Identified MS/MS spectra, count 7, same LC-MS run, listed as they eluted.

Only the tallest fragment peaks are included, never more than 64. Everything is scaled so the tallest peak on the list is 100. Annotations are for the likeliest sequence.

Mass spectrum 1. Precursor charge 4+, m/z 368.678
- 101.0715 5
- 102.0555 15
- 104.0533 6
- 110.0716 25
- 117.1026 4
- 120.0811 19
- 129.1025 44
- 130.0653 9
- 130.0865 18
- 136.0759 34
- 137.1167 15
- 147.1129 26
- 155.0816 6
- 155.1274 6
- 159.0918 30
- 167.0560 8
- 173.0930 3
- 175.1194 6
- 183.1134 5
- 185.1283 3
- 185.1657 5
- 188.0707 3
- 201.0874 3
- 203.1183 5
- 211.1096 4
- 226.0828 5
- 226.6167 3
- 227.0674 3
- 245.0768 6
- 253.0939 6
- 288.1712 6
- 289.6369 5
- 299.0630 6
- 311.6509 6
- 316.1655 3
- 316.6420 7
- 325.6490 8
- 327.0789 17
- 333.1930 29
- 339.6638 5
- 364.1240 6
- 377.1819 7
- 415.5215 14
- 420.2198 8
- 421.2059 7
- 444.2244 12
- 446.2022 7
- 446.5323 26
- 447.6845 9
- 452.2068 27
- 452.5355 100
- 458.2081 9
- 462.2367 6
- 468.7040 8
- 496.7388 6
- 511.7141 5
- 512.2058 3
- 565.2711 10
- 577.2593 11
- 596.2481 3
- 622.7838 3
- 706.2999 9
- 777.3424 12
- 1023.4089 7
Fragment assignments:
147.1129,y1 +K
333.1930,y2 +W
462.2367,y3 +E
577.2593,y4 +D
706.2999,y5 +E
777.3424,y6 +A
496.7388,y8²⁺ +SK
565.2711,y9²⁺ +H
377.1819,y9³⁺
622.7838,y10²⁺ +D
415.5215,y10³⁺
458.2081,y11³⁺ +Q
129.1025,y1-H2O
130.0865,y1-NH3
316.1655,y2-NH3
444.2244,y3-H2O
211.1096,b2-NH3
339.6638,b6-NH3²⁺
101.0715,Imm-Q
102.0555,Imm-E
110.0716,Imm-H
159.0918,Imm-W
ID: VQDHSKAEDEWK
Estimated confidence: high
Elemental formula: C63H94N18O23 | Calculated monoisotopic mass: 1470.6739 Da | Observed mass: 1470.683 Da

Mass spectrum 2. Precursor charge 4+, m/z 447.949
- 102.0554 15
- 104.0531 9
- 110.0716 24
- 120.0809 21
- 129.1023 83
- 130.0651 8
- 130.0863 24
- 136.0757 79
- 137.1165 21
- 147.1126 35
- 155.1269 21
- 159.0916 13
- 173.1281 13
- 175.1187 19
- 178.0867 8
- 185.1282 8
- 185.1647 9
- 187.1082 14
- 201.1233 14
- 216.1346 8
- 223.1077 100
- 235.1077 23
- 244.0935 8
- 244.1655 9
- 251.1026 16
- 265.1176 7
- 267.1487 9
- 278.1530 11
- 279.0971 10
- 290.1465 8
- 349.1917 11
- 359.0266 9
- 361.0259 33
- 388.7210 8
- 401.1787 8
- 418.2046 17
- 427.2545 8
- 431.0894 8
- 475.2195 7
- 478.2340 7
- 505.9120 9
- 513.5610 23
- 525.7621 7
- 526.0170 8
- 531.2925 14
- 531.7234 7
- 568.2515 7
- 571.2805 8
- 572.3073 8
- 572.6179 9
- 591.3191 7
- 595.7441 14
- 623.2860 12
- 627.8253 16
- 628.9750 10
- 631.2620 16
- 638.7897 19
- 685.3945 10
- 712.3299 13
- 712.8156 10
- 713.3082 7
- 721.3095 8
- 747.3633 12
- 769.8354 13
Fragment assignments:
147.1126,y1 +K
278.1530,y2 +M
349.1917,y3 +A
478.2340,y4 +E
721.3095,y6 +NE
638.7897,y10²⁺
712.3299,y11²⁺ +F
475.2195,y11³⁺
769.8354,y12²⁺ +D
513.5610,y12³⁺
251.1026,b2 +SY
129.1023,y1-H2O
130.0863,y1-NH3
223.1077,a2
244.0935,int NE
279.0971,int YD
102.0554,Imm-E
104.0531,Imm-M
110.0716,Imm-H
120.0809,Imm-F
136.0757,Imm-Y
ID: SYDFFRHDNEEAMK
Estimated confidence: high
Elemental formula: C78H109N21O26S | Calculated monoisotopic mass: 1787.7573 Da | Observed mass: 1787.767 Da

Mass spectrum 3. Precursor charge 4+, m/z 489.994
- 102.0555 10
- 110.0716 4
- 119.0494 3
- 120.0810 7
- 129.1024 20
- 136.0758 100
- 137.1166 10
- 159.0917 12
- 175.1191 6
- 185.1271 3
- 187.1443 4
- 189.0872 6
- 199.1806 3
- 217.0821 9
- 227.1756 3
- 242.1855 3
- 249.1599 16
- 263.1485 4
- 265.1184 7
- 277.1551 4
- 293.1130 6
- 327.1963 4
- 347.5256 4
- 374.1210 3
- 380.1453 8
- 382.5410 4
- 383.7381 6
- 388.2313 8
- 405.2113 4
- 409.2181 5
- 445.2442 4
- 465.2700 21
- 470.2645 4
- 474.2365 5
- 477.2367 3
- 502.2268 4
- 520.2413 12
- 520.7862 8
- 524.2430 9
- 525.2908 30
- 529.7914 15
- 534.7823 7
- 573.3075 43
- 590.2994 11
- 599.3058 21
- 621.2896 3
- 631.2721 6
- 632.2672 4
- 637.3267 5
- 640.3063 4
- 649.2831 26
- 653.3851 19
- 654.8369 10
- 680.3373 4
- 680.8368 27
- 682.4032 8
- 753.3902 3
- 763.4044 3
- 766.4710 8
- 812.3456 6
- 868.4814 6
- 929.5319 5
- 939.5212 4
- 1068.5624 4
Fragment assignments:
175.1191,y1 +R
388.2313,y3 +NV
525.2908,y4 +H
263.1485,y4²⁺
653.3851,y5 +K
327.1963,y5²⁺
766.4710,y6 +L
383.7381,y6²⁺
929.5319,y7 +Y
465.2700,y7²⁺
529.7914,y8²⁺ +E
573.3075,y9²⁺ +S
382.5410,y9³⁺
654.8369,y10²⁺ +Y
405.2113,b3 +KFE
520.2413,b4 +D
649.2831,b5 +E
812.3456,b6 +Y
520.7862,y8-H2O²⁺
502.2268,b4-H2O
631.2721,b5-H2O
621.2896,a5
189.0872,int SE-CO
217.0821,int SE
242.1855,int LK
249.1599,int YL-CO
265.1184,int EY-CO
277.1551,int YL
293.1130,int EY
374.1210,int EDE
380.1453,int EYS
102.0555,Imm-E
110.0716,Imm-H
120.0810,Imm-F
136.0758,Imm-Y
ID: KFEDEYSEYLKHNVR
Estimated confidence: high
Elemental formula: C88H129N23O28 | Calculated monoisotopic mass: 1955.9377 Da | Observed mass: 1955.947 Da

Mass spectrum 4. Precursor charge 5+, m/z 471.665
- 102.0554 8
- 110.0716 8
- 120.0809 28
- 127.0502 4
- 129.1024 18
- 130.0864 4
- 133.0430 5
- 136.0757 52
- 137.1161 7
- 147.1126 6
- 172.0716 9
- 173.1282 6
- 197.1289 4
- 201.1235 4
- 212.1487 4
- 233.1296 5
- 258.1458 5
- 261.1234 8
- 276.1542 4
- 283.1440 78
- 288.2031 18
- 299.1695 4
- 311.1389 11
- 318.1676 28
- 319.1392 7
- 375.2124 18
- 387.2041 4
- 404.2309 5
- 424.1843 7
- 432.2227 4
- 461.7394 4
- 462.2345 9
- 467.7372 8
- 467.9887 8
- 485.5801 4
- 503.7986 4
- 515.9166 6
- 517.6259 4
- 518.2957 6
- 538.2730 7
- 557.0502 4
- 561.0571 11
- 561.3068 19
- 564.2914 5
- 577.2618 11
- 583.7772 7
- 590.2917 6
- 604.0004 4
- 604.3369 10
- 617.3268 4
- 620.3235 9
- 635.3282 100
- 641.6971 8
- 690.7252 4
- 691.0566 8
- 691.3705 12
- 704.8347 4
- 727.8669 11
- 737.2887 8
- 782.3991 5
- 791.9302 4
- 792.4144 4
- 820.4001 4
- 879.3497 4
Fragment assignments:
147.1126,y1 +K
276.1542,y2 +E
620.3235,y6
691.3705,y7 +A
820.4001,y8 +E
564.2914,y11²⁺ +LGH
727.8669,y14²⁺ +PMV
485.5801,y14³⁺
791.9302,y15²⁺ +K
604.0004,y17³⁺ +VK
641.6971,y18³⁺ +I
690.7252,y19³⁺ +F
432.2227,b4
129.1024,y1-H2O
130.0864,y1-NH3
258.1458,y2-H2O
404.2309,a4
102.0554,Imm-E
110.0716,Imm-H
120.0809,Imm-F
691.0566,y19³⁺ 13C
ID: IGNFIVKKPMVLGHEASGTVEK
Estimated confidence: high
Elemental formula: C106H176N28O30S | Calculated monoisotopic mass: 2353.2828 Da | Observed mass: 2353.289 Da

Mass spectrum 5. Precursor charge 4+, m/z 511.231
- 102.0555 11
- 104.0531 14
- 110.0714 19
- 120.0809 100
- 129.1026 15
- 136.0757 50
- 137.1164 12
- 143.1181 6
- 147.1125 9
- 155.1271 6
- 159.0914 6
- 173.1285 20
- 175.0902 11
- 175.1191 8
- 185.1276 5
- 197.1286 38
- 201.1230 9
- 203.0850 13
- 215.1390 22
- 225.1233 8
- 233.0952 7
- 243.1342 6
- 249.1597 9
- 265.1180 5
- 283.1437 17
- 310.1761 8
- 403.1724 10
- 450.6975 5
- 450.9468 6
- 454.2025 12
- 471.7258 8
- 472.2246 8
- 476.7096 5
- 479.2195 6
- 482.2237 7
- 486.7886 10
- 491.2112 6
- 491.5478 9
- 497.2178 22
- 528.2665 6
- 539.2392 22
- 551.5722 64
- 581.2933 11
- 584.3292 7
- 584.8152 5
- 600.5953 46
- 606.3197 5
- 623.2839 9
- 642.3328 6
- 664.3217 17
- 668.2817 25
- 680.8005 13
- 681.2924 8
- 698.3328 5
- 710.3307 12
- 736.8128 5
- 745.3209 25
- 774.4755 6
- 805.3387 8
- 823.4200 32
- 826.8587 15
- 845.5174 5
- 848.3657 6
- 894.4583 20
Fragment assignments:
175.1191,y1 +R
482.2237,y3 +C(cam)F
539.2392,y4 +G
668.2817,y5 +E
805.3387,y6 +H
403.1724,y6²⁺
476.7096,y7²⁺ +F
623.2839,y9²⁺ +RH
680.8005,y10²⁺ +D
454.2025,y10³⁺
745.3209,y11²⁺ +E
497.2178,y11³⁺
826.8587,y12²⁺ +Y
551.5722,y12³⁺
600.5953,y13³⁺ +F
450.6975,y13⁴⁺
243.1342,b2 +EL
233.0952,y3-NH3²⁺
736.8128,y11-NH3²⁺
225.1233,b2-H2O
102.0555,a1
215.1390,a2
110.0714,Imm-H
120.0809,Imm-F
136.0757,Imm-Y
450.9468,y13⁴⁺ 13C
ID: ELFYEDRHFHEGC(cam)FR
Estimated confidence: high
Elemental formula: C92H124N26O26S | Calculated monoisotopic mass: 2040.8901 Da | Observed mass: 2040.895 Da

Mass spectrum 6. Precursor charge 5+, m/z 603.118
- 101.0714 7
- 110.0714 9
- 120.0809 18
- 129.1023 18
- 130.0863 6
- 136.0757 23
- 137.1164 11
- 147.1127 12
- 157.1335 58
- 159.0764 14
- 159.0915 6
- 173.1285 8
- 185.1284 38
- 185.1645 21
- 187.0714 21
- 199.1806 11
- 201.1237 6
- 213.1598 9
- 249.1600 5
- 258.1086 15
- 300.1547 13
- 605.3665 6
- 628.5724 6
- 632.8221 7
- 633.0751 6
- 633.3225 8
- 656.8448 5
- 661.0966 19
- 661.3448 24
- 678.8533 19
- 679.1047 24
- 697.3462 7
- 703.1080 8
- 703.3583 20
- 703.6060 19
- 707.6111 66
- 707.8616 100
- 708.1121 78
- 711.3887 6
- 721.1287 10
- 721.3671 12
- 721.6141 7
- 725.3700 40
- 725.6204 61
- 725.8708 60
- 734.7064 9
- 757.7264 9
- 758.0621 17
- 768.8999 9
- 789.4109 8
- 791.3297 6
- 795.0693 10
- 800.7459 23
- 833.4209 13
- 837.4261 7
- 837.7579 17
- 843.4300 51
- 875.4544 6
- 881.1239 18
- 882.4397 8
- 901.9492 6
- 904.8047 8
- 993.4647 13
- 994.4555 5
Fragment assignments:
147.1127,y1 +K
711.3887,y11²⁺
768.8999,y12²⁺ +D
833.4209,y13²⁺ +E
901.9492,y14²⁺ +H
757.7264,y18³⁺
800.7459,y19³⁺ +E
843.4300,y20³⁺ +Q
881.1239,y21³⁺ +L
904.8047,y22³⁺ +A
185.1284,b2 +LA
300.1547,b3 +D
129.1023,y1-H2O
130.0863,y1-NH3
157.1335,a2
258.1086,int ADA
101.0714,Imm-Q
110.0714,Imm-H
136.0757,Imm-Y
758.0621,y18³⁺ 13C
ID: LADALQELRAQHEDQVEQYKKELEK
Estimated confidence: high
Elemental formula: C130H211N37O45 | Calculated monoisotopic mass: 3010.5360 Da | Observed mass: 3010.554 Da

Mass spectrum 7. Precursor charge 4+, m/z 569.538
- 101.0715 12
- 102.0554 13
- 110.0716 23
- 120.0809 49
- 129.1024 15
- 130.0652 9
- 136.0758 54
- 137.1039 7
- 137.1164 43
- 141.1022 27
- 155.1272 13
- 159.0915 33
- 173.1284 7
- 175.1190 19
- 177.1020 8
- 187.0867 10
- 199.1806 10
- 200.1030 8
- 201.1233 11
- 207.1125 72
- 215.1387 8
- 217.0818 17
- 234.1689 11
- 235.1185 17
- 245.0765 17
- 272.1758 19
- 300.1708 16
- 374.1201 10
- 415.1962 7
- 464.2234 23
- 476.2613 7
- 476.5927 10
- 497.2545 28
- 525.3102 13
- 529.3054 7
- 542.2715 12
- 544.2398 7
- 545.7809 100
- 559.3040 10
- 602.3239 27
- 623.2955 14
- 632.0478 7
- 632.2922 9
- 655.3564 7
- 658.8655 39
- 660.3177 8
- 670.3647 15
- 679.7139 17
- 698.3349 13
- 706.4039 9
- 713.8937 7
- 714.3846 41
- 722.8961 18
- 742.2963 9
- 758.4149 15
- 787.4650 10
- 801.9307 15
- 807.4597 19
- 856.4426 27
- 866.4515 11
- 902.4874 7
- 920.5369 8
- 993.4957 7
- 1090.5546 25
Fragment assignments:
175.1190,y1 +R
542.2715,y4 +ETH
670.3647,y5 +K
856.4426,y6 +W
993.4957,y7 +H
497.2545,y7²⁺
1090.5546,y8 +P
545.7809,y8²⁺
602.3239,y9²⁺ +L
658.8655,y10²⁺ +L
722.8961,y11²⁺ +Q
758.4149,y12²⁺ +A
801.9307,y13²⁺ +S
866.4515,y14²⁺ +E
300.1708,b2 +LW
415.1962,b3 +D
544.2398,b4 +E
713.8937,y11-H2O²⁺
714.3846,y11-NH3²⁺
272.1758,a2
200.1030,int AQ
217.0818,int ES
235.1185,int PH
245.0765,int DE
374.1201,int DEE
101.0715,Imm-Q
102.0554,Imm-E
110.0716,Imm-H
159.0915,Imm-W
ID: LWDEESAQLLPHWKETHR
Estimated confidence: high
Elemental formula: C103H151N29O30 | Calculated monoisotopic mass: 2274.1182 Da | Observed mass: 2274.123 Da

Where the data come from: Sample from Homo sapiens. Sample conditions: material: prostate tissue, FFPE radical prostatectomy; extract: whole cell protein extract, FASP digest; method: super-SILAC spike-in, SAX fractionation, Q Exactive. The proteins had been digested by trypsin. Fragmentation used: HCD.